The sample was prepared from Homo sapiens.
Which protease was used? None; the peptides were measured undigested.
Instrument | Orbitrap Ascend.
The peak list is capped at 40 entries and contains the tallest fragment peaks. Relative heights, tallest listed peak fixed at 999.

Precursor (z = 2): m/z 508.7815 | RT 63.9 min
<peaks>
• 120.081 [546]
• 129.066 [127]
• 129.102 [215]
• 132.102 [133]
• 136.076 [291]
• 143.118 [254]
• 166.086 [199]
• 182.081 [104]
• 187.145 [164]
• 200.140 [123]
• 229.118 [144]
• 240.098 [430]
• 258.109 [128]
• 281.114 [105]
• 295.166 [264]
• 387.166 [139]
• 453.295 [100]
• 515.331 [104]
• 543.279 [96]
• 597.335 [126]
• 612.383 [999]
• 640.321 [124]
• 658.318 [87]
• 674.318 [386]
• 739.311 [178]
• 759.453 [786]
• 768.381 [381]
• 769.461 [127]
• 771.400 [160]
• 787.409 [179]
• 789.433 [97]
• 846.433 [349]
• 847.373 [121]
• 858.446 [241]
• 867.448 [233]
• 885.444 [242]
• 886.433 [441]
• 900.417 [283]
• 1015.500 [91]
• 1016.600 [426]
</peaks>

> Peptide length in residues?
Its length is 8 residues.

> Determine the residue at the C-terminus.
It is leucine or isoleucine (L/I).

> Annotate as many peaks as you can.
- 132.102: y1 +L
- 515.331: y4 +RQV
- 612.383: y5 +P
- 759.453: y6 +F
- 258.109: b2 +EQ
- 240.098: b2-H2O
- 387.166: b3-H2O
- 640.321: b5-H2O
- 768.381: b6-H2O
- 867.448: b7-H2O
- 120.081: imm F

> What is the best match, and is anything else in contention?
EQFPRQVL, 99%

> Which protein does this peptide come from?
Transcription factor BTF3 homolog 4 (BTF3L4, Q96K17), residues 118 to 125.

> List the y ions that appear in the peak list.
y1, y4, y5 and y6.

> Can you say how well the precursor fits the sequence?
The error is +3.3 ppm relative to the theoretical m/z of 508.7798.

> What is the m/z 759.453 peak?
That's y6 at m/z 759.453, in other words the last 6 residues (FPRQVL), charge 1+.